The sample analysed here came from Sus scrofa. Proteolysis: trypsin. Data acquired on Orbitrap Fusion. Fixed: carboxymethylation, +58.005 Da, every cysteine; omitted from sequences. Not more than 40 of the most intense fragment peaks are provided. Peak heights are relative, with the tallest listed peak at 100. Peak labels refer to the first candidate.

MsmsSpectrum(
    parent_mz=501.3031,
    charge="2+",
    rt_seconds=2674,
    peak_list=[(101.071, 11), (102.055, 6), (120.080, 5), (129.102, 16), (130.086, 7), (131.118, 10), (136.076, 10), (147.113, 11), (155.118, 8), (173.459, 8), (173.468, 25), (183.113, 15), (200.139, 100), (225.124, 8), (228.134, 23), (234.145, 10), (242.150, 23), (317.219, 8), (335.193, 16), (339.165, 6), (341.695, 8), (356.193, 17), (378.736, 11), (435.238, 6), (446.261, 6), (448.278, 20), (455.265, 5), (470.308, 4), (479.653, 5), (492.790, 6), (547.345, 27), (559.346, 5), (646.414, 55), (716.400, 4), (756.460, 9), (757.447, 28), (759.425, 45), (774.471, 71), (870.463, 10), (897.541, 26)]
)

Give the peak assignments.
147.113: y1 +K
234.145: y2 +S
335.193: y3 +T
448.278: y4 +L
547.345: y5 +V
646.414: y6 +V
774.471: y7 +Q
228.134: b2 +NL
356.193: b3 +Q
455.265: b4 +V
129.102: y1-H2O
130.086: y1-NH3
756.460: y7-H2O
757.447: y7-NH3
378.736: y7-H2O++
339.165: b3-NH3
200.139: a2
492.790: p-NH3++
101.071: immonium Q

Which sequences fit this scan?
NLQVVLTSK [firm]
Probably mixed in: LQAEIEGLK, 2+, precursor 500.79. Ions: b2 242.150, y3 317.219, y4 446.261, y5 559.346, y7 759.425